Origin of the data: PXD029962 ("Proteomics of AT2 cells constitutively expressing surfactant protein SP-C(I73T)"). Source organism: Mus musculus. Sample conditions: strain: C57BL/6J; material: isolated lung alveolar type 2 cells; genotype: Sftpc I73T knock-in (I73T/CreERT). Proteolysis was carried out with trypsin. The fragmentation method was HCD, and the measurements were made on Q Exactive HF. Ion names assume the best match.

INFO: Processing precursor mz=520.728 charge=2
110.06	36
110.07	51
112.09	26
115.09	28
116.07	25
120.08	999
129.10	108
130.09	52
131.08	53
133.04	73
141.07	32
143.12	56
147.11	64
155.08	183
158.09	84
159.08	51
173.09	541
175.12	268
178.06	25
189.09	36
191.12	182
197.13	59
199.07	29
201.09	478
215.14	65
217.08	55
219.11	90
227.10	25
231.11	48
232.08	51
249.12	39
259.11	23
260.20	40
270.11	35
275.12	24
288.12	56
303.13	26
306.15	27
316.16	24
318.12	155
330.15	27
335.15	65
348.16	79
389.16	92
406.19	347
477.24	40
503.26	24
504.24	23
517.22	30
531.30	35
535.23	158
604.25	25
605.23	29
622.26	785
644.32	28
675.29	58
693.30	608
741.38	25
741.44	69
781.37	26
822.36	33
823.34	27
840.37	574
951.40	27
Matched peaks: imm. R-NH3 = 112.09, imm. F = 120.08, internal AS-CO = 131.08, imm. C(cam) = 133.04, internal AS-H2O = 141.07, y1-NH3 = 158.09, internal AS = 159.08, a2 = 173.09, y1 = 175.12, internal SE-CO = 189.09, internal FA-CO = 191.12, internal SE-H2O = 199.07, b2 = 201.09, internal SE = 217.08, internal FA = 219.11, internal AC(+57.02) = 232.08, internal ASE-H2O = 270.11, internal ASE = 288.12, internal FAS = 306.15, y2-NH3 = 318.12, b3-H2O = 330.15, y2 = 335.15, b3 = 348.16, y3-NH3 = 389.16, y3 = 406.19, y4-H2O = 517.22, y4 = 535.23, y5-H2O = 604.25, y5-NH3 = 605.23, y5 = 622.26, y6-H2O = 675.29, y6 = 693.30, y7-H2O = 822.36, y7-NH3 = 823.34, y7 = 840.37, y8-H2O = 951.40
Sequence: AEFASEAC(+57.02)R (0.99)
Modifications: carbamidomethylation on C8
Formula: C42H65N13O16S
Theoretical neutral mass: 1039.4393 Da
Matched intensity: 83%
Backbone bonds with an ion: 7 of 8
Protein: Selenoprotein F (Selenof, Q9ERR7)
Protein's organism: Mus musculus